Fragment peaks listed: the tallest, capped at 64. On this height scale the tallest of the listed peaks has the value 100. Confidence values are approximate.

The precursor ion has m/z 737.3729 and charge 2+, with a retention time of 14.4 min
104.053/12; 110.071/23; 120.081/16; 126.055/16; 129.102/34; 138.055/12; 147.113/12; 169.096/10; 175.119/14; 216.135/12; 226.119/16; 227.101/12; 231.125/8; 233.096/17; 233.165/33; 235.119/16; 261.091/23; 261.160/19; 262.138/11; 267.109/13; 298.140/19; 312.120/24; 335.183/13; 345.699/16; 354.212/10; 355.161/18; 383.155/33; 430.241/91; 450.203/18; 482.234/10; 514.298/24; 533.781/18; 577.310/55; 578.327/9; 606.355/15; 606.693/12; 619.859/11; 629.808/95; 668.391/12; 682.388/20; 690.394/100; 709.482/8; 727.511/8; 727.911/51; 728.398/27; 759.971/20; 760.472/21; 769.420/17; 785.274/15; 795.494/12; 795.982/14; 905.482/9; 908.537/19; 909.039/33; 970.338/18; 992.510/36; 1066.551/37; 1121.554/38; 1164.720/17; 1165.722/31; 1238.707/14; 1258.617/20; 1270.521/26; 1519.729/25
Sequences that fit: {"SKHESTLLQGMDK": "99%"}
Molecular formula: C61H104N18O22S; Mass error: +1.3 ppm; Explained intensity: 23%; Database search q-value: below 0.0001; From protein: Transglutaminase-like domain-containing protein (Amuc_0769, B2UQ69); Position in protein: 477-489; Species: Akkermansia muciniphila; Observed mass: 1472.731 Da
Annotation:
y1 +K 147.113
y2 +D 262.138
y4 +GM 450.203
y8 905.482
y9 +S 992.510
y10 +E 1121.554
y11 +H 1258.617
y11(2+) 629.808
b2 +SK 216.135
b4 +HE 482.234
y1-H2O 129.102
b3-H2O 335.183
imm M 104.053
imm H 110.071

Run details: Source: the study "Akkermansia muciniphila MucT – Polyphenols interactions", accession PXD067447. The material is from Akkermansia muciniphila ATCC BAA-835. Experimental condition: strain: MucT (ATCC BAA-835); material: cells; medium: basal medium; treatment: vehicle control; time: 21 h. Proteins were subjected to digestion with trypsin. Note that the data were acquired on Orbitrap Exploris 480 with HCD fragmentation.